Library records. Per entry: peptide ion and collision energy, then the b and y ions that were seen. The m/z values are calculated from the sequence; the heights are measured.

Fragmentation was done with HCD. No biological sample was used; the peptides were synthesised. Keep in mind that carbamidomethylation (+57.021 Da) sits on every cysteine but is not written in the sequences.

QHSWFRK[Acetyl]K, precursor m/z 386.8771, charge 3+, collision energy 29
147.113 15 y1
237.163 1 y3++
266.125 1 b2
310.698 20 y4++
317.218 15 y2
403.737 32 y5++
421.706 5 b6++
447.253 100 y6++
473.319 16 y3
515.783 15 y7++
620.388 58 y4
806.467 10 y5
842.406 3 b6
893.499 11 y6

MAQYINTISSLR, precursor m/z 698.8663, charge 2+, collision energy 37
175.119 28 y1
203.085 23 b2
288.203 9 y2
331.143 58 b3
375.235 9 y3
462.267 33 y4
494.207 12 b4
575.351 24 y5
676.399 31 y6
790.442 100 y7
903.526 97 y8
1066.589 88 y9
1194.648 19 y10
1265.685 8 y11

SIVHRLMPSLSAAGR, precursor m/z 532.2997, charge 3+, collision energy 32
175.119 8 y1
201.123 23 b2
297.180 11 b5++
300.192 2 b3
303.178 9 y3
353.722 21 b6++
374.215 12 y4
379.711 12 y8++
419.242 8 b7++
461.247 45 y5
467.768 2 b8++
511.284 8 b9++
574.331 20 y6
579.824 16 y11++
593.352 8 b5
611.342 2 b11++
648.354 60 y12++
661.363 23 y7
697.888 100 y13++
706.436 8 b6
758.416 50 y8
837.476 17 b7
889.456 2 y9
1002.540 3 y10
1021.561 4 b9

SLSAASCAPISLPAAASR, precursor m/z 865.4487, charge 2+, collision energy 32
175.119 3 y1
201.123 7 b2
262.151 3 y2
288.155 4 b3
333.188 4 y3
359.193 3 b4
404.225 3 y4
430.230 4 b5
572.315 30 y6
677.292 2 b7
685.399 5 y7
772.431 15 y8
885.515 3 y9
982.568 100 y10
1053.605 24 y11
1213.636 19 y12
1300.668 29 y13
1371.705 14 y14

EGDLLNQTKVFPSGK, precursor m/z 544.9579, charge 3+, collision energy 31
147.113 10 y1
187.071 3 b2
204.134 7 y2
291.166 7 y3
302.098 5 b3
381.729 3 y7++
388.219 52 y4
432.253 3 y8++
496.282 10 y9++
535.287 24 y5
549.793 1 b10++
553.304 91 y10++
609.846 100 y11++
634.356 20 y6
666.388 15 y12++
715.370 3 b13++
723.901 11 y13++
752.412 10 y14++
762.451 9 y7
863.499 18 y8
991.557 6 y9
1105.600 4 y10

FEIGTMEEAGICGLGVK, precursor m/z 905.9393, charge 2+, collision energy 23
147.113 9 y1
246.181 3 y2
277.118 53 b2
303.203 22 y3
390.202 19 b3
416.287 3 y4
447.224 8 b4
473.308 13 y5
548.271 11 b5
632.307 3 y12++
633.339 33 y6
679.312 15 b6
682.831 2 y13++
711.342 6 y14++
746.423 9 y7
767.884 100 y15++
803.444 54 y8
808.355 12 b7
832.405 3 y16++
874.482 39 y9
937.397 13 b8
1003.524 36 y10
1008.434 20 b9
1065.456 7 b10
1132.567 46 y11
1178.540 9 b11
1263.607 40 y12
1338.570 3 b12
1364.655 10 y13
1421.676 36 y14
1508.676 5 b14
1534.760 6 y15
1664.766 2 b16

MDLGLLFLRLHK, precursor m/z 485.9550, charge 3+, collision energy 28
147.113 8 y1
247.075 29 b2
360.159 3 b3
407.258 3 y6++
463.800 8 y7++
520.342 7 y8++
548.853 51 y9++
553.357 4 y4
605.395 72 y10++
662.909 100 y11++
666.441 5 y5
813.509 12 y6
926.593 9 y7
1096.699 2 y9